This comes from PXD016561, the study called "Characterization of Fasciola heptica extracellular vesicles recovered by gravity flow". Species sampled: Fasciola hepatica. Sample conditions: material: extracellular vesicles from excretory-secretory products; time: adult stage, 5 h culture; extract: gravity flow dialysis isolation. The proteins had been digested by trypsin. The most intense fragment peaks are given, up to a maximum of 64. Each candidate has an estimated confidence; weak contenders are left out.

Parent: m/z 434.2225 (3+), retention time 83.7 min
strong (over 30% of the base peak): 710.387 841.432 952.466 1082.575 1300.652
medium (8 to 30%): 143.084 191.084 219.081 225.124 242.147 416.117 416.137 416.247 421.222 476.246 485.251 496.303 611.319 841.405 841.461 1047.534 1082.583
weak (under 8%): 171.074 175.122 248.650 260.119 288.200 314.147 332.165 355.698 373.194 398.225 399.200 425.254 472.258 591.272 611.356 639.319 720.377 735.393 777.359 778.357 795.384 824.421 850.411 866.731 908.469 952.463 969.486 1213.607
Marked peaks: 175.122 -> y1 +R | 288.200 -> y2 +I | 425.254 -> y3 +H | 496.303 -> y4 +A | 248.650 -> y4(2+) | 611.319 -> y5 +D | 710.387 -> y6 +V | 355.698 -> y6(2+) | 841.432 -> y7 +M | 421.222 -> y7(2+) | 969.486 -> y8 +Q | 485.251 -> y8(2+) | 1082.575 -> y9 +L | 1213.607 -> y10 +M | 219.081 -> b2 +SM | 332.165 -> b3 +L | 591.272 -> b5 +QM | 824.421 -> y7-NH3 | 952.466 -> y8-NH3 | 476.246 -> y8-H2O(2+) | 314.147 -> b3-H2O | 191.084 -> a2 | 1300.652 -> precursor | 242.147 -> LQ internal | 472.258 -> LQMV internal
Candidate peptides:
1. SMLQMVDAHIR - confident
Theoretical neutral mass: 1299.6428 Da
Mass error: +2.2 ppm
Explained intensity: 73%
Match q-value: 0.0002
Organism: Fasciola hepatica
Precursor neutral mass: 1299.646 Da
Residues whose order the peaks leave open: none